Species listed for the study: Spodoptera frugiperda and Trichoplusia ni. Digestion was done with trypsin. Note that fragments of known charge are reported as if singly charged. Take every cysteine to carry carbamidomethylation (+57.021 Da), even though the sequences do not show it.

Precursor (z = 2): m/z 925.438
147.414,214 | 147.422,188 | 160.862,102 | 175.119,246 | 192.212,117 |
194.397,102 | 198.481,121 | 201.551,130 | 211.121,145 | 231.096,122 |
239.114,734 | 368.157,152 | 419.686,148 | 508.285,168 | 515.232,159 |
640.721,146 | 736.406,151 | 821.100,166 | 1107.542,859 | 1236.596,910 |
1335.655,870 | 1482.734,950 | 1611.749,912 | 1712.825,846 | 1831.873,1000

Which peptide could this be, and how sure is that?
HTEFVENQEVEVYAR - 0.99

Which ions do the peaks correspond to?
175.119 → y1
508.285 → y4
736.406 → y6
1107.542 → y9
1236.596 → y10
1335.655 → y11
1482.734 → y12
1611.749 → y13
1712.825 → y14
239.114 → b2
368.157 → b3
515.232 → b4
211.121 → a2
231.096 → internal-TE

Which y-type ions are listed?
y1, y4, y6, y9, y10, y11, y12, y13 and y14.